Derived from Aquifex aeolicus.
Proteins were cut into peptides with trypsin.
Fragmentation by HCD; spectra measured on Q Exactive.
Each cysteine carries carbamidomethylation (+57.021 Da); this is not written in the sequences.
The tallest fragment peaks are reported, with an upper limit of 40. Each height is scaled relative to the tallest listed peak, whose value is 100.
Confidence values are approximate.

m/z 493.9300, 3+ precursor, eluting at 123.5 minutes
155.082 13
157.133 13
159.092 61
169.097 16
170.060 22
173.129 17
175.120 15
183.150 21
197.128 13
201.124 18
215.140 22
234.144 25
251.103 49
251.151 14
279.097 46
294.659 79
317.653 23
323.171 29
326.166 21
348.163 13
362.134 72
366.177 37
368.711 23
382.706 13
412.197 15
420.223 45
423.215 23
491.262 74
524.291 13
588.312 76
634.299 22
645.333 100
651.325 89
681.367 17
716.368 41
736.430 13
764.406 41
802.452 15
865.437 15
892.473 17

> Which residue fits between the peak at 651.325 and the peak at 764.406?
Here the gap is 113.081, a match for leucine or isoleucine (L/I) with its residue mass of 113.084.

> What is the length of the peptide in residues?
13 residues in total.

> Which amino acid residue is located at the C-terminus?
Lysine (K).

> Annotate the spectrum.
{"234.144": "y2 +SK", "420.223": "y3 +W", "491.262": "y4 +A", "588.312": "y5 +P", "294.659": "y5^2+", "645.333": "y6 +G", "323.171": "y6^2+", "716.368": "y7 +A", "423.215": "b3 +WVH", "651.325": "b5 +LD", "326.166": "b5^2+", "764.406": "b6 +I", "382.706": "b6^2+", "892.473": "b8 +AG", "155.082": "GP internal", "169.097": "PA internal", "251.151": "HL internal", "366.177": "HLD internal", "412.197": "GPAW internal", "159.092": "imm W"}

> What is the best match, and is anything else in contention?
WVHLDIAGPAWSK (confidence 99%)

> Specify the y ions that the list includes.
y2, y3, y4, y5, y6 and y7.

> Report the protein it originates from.
Probable cytosol aminopeptidase (pepA, O67868), residues 452 to 464.